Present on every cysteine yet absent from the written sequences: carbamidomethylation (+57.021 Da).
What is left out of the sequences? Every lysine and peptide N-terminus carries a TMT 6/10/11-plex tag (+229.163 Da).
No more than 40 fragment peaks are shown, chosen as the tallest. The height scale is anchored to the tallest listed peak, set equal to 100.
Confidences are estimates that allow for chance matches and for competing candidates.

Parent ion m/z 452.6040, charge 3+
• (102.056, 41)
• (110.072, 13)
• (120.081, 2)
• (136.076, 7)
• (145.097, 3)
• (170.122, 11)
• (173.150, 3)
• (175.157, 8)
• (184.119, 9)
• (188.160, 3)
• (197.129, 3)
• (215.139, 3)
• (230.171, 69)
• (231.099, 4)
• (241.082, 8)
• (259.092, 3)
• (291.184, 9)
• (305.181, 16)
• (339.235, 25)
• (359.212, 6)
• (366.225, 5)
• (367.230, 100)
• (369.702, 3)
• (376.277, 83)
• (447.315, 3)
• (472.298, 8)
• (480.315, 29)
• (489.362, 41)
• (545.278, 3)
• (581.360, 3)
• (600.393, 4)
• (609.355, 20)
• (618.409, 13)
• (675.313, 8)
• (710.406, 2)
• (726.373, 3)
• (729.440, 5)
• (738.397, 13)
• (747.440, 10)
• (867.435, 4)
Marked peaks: 367.230 is b1; 376.277 is y1; 230.171 is whole tag; 489.362 is y2; 102.056 is imm. E; 480.315 is b2; 339.235 is a1; 609.355 is b3; 305.181 is b3++; 110.072 is imm. H; 618.409 is y3; 738.397 is b4; 747.440 is y4; 184.119 is b1++; 241.082 is int. EE-H2O; 729.440 is y4-H2O; 231.099 is int. EE-CO; 867.435 is b5; 600.393 is y3-H2O; 581.360 is a3; 369.702 is b4++; 259.092 is int. EE; 710.406 is a4
Suggested sequence: HLEEEIK - 0.50; HLEEELK - 0.50
Mass alone cannot separate the I and L versions.

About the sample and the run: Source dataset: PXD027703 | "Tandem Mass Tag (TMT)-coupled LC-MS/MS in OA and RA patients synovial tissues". This sample is of Homo sapiens origin. Recorded for this sample: run type: fraction series; material: synovial tissue; mixed groups: rheumatoid arthritis pools and osteoarthritis pools; extract: high pH reversed-phase peptide fraction. Protein digestion was performed with trypsin. MS instrument: Q Exactive | fragmentation: HCD.